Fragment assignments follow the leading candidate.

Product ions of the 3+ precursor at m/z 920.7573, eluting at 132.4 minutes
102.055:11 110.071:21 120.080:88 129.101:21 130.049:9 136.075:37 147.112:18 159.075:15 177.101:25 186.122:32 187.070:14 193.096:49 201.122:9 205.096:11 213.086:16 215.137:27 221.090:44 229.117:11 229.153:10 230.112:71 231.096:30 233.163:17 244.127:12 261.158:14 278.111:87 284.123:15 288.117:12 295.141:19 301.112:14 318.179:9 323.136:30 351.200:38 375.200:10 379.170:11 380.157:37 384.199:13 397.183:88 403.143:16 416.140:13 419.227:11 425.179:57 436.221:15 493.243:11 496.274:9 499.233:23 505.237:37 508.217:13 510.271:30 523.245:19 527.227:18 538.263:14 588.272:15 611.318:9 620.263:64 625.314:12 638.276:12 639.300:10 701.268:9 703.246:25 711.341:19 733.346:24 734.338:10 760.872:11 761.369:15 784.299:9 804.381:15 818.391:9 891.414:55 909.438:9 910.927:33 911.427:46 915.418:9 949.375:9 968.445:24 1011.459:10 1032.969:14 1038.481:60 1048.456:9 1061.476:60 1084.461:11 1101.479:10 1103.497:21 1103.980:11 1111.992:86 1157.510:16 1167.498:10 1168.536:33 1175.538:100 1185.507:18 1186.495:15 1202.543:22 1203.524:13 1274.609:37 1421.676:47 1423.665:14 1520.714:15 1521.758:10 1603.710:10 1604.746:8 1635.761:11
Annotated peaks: 147.11 -> y1; 351.20 -> y3; 523.25 -> y5; 620.26 -> y6; 733.35 -> y7; 804.38 -> y8; 891.41 -> y9; 1038.48 -> y10; 1175.54 -> y11; 588.27 -> y11²⁺; 1274.61 -> y12; 1421.68 -> y13; 711.34 -> y13²⁺; 760.87 -> y14²⁺; 1635.76 -> y15; 818.39 -> y15²⁺; 910.93 -> y17²⁺; 968.45 -> y18²⁺; 1032.97 -> y19²⁺; 1061.48 -> y20²⁺; 1111.99 -> y21²⁺; 1168.54 -> y22²⁺; 221.09 -> b2; 278.11 -> b3; 425.18 -> b4; 538.26 -> b5; 129.10 -> y1-H2O; 505.24 -> y5-H2O; 193.10 -> a2; 397.18 -> a4; 510.27 -> a5; 159.08 -> internal TG; 177.10 -> internal GF-CO; 187.07 -> internal GE; 205.10 -> internal GF; 215.14 -> internal IT; 233.16 -> internal FI-CO; 261.16 -> internal FI; 288.12 -> internal TGE; 301.11 -> internal DGQ; 318.18 -> internal GFI; 384.20 -> internal FVH; 403.14 -> internal TGED; 416.14 -> internal DGQD; 419.23 -> internal GFIT; 102.06 -> immonium E; 110.07 -> immonium H; 120.08 -> immonium F; 136.08 -> immonium Y; 761.37 -> y14²⁺ M+1; 911.43 -> y17²⁺ M+1
Top candidate: GYGFITGEDGQDVFVHFSAIN(-17.03)GDGFK (75%)

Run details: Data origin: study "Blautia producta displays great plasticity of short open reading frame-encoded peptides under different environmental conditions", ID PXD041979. This one is from Blautia producta ATCC 27340 = DSM 2950. The sample: strain: DSM 2950; genome: CP039126; material: cells; time: exponential phase; medium: YCFA; extract: low-molecular-weight fraction, basic depletion (ACN/TEAB). Proteins were digested with trypsin. Fragmentation by HCD.